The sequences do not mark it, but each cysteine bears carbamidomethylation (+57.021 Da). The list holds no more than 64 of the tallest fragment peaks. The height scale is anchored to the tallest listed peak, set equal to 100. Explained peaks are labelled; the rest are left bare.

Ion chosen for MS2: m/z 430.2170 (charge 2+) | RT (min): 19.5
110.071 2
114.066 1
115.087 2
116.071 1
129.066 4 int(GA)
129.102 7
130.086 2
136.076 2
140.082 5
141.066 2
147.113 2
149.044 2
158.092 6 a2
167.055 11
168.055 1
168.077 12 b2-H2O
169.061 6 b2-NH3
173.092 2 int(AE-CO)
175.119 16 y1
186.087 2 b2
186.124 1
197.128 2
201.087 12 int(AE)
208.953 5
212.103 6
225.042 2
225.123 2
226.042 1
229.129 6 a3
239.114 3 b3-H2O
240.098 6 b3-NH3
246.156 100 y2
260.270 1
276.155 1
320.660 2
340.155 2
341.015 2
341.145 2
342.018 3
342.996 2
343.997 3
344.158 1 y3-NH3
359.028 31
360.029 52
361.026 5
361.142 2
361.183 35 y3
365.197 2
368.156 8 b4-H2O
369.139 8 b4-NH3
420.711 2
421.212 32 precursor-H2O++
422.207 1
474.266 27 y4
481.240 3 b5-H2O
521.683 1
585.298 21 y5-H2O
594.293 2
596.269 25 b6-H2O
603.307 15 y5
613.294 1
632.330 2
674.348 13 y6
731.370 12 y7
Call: QGAELDAR, almost certain
PTMs: none
Chemical formula: C34H58N12O14
Share of listed intensity explained: 68%
Protein match: Ankyrin repeat and SOCS box protein 16 (ASB16, Q96NS5)
Taxon: Homo sapiens

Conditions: Sample from Homo sapiens. Protease: trypsin. Fragmentation | HCD.